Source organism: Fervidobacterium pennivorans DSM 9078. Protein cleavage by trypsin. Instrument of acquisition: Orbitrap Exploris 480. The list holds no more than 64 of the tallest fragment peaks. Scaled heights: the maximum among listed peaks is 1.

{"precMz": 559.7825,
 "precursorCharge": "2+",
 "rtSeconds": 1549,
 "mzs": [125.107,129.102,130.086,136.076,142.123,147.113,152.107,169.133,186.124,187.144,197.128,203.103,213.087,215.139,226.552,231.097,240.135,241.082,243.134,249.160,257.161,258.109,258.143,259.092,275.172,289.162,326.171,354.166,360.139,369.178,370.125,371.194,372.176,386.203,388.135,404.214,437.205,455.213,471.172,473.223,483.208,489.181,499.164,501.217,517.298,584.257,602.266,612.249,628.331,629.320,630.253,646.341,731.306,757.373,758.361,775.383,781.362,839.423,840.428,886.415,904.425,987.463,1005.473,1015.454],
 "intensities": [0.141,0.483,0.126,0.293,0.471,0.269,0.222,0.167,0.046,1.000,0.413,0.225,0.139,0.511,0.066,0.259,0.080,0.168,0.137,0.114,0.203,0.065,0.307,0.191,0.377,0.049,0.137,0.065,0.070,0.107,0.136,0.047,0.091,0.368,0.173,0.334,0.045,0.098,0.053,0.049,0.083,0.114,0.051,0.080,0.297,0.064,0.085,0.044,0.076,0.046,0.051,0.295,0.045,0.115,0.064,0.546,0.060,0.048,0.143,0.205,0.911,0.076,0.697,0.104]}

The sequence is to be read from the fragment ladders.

With m/z 559.7825 and charge 2+, the precursor has a neutral mass of 1117.550 Da.

The y ladder begins at 19.018 (water plus a proton) and is read from the C-terminus:
y1 147.113: +128.095 = K
y2 275.172: +128.059 = Q
y3 404.214: +129.042 = E
y4 517.298: +113.084 = L/I
y5 646.341: +129.043 = E
y6 775.383: +129.042 = E
y7 904.425: +129.042 = E
y8 1005.473: +101.048 = T
From the end of the y ladder to the whole peptide (MH+): 113.08 = L/I

Starting from a proton (1.007), the b series reads from the N-terminus:
b2 215.139: +214.132 = tentatively L/I + T, order unknown
b4 473.223: +258.084 = a mass that would fit E + E
b5 602.266: +129.043 = E

The matched sequence, LTEEEIEQK, has a theoretical mass of 1117.550 Da. Note that the steps do not separate L from I.

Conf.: very strong, 99%
Ions assigned: 129.10 y1-H2O, 130.09 y1-NH3, 147.11 y1, 187.14 a2, 197.13 b2-H2O, 203.10 int TE-CO, 213.09 int TE-H2O, 215.14 b2, 231.10 int TE, 241.08 int EE-H2O, 243.13 int EI, 257.16 y2-H2O, 258.11 int EQ, 258.14 y2-NH3, 259.09 int EE, 275.17 y2, 326.17 b3-H2O, 354.17 int EEI-H2O, 360.14 int TEE, 370.13 int EEE-H2O, 371.19 int IEQ, 372.18 int EEI, 386.20 y3-H2O, 388.14 int EEE, 404.21 y3, 455.21 b4-H2O, 473.22 b4, 489.18 int TEEE, 501.22 int EEEI, 517.30 y4, 584.26 b5-H2O, 602.27 b5, 628.33 y5-H2O, 629.32 y5-NH3, 646.34 y5, 757.37 y6-H2O, 758.36 y6-NH3, 775.38 y6, 886.42 y7-H2O, 904.43 y7, 987.46 y8-H2O, 1005.47 y8